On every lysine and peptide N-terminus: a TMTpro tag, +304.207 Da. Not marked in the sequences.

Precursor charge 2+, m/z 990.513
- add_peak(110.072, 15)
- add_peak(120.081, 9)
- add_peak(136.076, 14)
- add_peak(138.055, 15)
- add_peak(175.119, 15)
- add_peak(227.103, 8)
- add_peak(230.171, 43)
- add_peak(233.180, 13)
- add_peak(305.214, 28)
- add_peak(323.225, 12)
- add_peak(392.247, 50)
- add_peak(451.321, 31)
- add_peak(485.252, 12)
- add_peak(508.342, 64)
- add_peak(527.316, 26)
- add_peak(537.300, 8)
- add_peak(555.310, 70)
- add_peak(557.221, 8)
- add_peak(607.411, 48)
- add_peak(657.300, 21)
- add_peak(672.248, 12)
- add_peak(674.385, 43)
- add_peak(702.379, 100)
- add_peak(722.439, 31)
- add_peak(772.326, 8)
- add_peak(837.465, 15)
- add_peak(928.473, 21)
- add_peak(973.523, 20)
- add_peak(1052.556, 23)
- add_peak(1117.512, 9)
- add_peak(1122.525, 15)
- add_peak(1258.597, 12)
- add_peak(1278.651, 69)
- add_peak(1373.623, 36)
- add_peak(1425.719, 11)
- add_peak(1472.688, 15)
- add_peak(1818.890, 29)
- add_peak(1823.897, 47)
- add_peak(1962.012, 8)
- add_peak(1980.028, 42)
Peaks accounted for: {"451.321": "y1 +K", "508.342": "y2 +G", "607.411": "y3 +V", "722.439": "y4 +D", "837.465": "y5 +N[Deamidated]", "1052.556": "y7 +SQ", "1278.651": "y9 +PE", "1425.719": "y10 +F", "392.247": "b1 +S", "555.310": "b2 +Y", "702.379": "b3 +F", "928.473": "b5 +PE", "1258.597": "b8 +SQN[Deamidated]", "1373.623": "b9 +D", "1472.688": "b10 +V", "537.300": "b2-18", "527.316": "a2", "674.385": "a3", "1980.028": "parent", "227.103": "internal PE", "557.221": "internal PESQN[Deamidated]", "672.248": "internal PESQN[Deamidated]D", "120.081": "F immonium", "136.076": "Y immonium", "305.214": "cleaved tag"}
Hits:
1) SYFPESQN[Deamidated]DVGK (prob. 0.99)
Theoretical neutral mass: 1979.0133 Da
Bonds covered: 9 of 11
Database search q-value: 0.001
Protein's organism: Homo sapiens
Neutral mass: 1979.011 Da
Stretches of unproven order: P4-E5, S6-Q7

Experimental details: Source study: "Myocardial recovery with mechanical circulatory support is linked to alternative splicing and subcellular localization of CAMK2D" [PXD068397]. Source species: Homo sapiens. Digestion enzyme: trypsin. The instrument in this experiment was Q Exactive HF-X. Charge deconvolution was applied to those fragments whose charge was readable.